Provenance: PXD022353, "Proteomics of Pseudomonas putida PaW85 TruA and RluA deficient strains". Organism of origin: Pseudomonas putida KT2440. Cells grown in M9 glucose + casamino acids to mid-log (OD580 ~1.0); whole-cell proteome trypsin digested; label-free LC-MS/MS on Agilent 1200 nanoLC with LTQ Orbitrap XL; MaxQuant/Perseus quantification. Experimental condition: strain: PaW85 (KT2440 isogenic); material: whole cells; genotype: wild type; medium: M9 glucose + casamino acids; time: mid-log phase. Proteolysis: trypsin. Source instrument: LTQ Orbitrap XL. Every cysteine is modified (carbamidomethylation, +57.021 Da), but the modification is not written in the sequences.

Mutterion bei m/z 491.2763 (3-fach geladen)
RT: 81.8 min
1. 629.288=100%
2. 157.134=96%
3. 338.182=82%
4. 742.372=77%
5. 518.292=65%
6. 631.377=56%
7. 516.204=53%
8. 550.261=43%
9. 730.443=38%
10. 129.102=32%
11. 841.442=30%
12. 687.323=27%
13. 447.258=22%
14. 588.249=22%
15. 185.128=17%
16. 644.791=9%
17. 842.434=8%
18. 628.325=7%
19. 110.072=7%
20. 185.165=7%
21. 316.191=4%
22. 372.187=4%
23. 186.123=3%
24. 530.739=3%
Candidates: {"RDDEIIVIAGKDK": "secure, 99%"}
Monoisotopic mass: 1470.8042 Da; Bonds covered: 6 of 12; Source protein: Large ribosomal subunit protein uL24 (rplX, Q88QM4); Precursor neutral mass: 1470.807 Da; Residues whose order the peaks leave open: R1-E4, G10-K13
Matched peaks:
y(1)-H2O: 129.102
IA-CO internal: 157.134
IA internal: 185.128
GK internal: 186.123
y(6)^2: 316.191
AGKD internal: 372.187
y(4): 447.258
b(4): 516.204
y(5): 518.292
b(5): 629.288
y(6): 631.377
y(7): 730.443
b(6): 742.372
b(7): 841.442